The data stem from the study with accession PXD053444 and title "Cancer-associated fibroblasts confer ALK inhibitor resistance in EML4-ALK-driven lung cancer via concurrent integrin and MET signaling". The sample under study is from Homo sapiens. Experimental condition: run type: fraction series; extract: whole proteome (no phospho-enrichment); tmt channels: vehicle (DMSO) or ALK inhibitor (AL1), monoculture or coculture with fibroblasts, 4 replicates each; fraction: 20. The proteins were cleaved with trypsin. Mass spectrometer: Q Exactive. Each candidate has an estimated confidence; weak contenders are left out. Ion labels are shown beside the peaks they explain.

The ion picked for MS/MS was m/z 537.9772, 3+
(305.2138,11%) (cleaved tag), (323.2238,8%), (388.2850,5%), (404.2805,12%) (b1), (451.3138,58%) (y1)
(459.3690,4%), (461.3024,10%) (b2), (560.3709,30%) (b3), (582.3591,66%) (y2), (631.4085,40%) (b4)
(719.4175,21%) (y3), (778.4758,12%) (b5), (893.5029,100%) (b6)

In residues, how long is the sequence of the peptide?
Its length is 9 residues.

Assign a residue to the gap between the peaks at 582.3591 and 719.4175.
The separation is 137.0584, consistent with histidine (H) at residue mass 137.0589.

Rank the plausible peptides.
[TMTpro]-VGVAFDHMK[TMTpro]
Estimated confidence: 99%

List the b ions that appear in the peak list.
b1, b2, b3, b4, b5 and b6.

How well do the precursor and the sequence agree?
The deviation from the calculated m/z of 537.9773 is -0.1 ppm.

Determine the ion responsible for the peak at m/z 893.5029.
That's b6 at m/z 893.5029, in other words the first 6 residues (VGVAFD), charge 1+.